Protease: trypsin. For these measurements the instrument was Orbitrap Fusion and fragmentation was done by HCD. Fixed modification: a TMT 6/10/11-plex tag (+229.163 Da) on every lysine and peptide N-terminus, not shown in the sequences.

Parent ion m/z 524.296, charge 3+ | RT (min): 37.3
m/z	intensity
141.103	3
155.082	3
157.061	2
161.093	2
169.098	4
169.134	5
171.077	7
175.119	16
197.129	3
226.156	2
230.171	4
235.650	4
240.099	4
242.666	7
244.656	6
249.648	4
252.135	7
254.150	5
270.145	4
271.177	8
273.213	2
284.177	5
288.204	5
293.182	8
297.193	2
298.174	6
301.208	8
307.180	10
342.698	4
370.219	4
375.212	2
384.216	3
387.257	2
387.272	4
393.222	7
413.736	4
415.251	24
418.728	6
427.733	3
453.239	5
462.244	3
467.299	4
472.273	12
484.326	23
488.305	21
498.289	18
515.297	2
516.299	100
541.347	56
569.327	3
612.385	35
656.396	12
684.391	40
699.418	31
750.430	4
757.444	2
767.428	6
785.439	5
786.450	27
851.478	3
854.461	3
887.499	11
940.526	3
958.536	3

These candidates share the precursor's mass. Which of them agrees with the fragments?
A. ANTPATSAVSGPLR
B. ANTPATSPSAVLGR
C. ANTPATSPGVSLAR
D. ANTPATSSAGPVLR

ANTPATSSAGPVLR, labeled D.

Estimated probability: 0.99
Labelled peaks: 141.103 -> internal PA-CO, 155.082 -> internal GP, 169.098 -> internal PA, 169.134 -> internal PV-CO, 175.119 -> y1, 197.129 -> internal PV, 230.171 -> intact tag, 242.666 -> y4++, 252.135 -> internal TPA-H2O, 254.150 -> internal GPV, 270.145 -> internal TPA, 271.177 -> y5++, 273.213 -> a1, 288.204 -> y2, 301.208 -> b1, 387.257 -> a2, 387.272 -> y3, 415.251 -> b2, 467.299 -> y4-NH3, 484.326 -> y4, 488.305 -> a3, 498.289 -> b3-H2O, 516.299 -> b3, 541.347 -> y5, 612.385 -> y6, 656.396 -> a5, 684.391 -> b5, 699.418 -> y7, 757.444 -> a6, 767.428 -> b6-H2O, 785.439 -> b6, 786.450 -> y8, 854.461 -> b7-H2O, 887.499 -> y9, 940.526 -> y10-H2O, 958.536 -> y10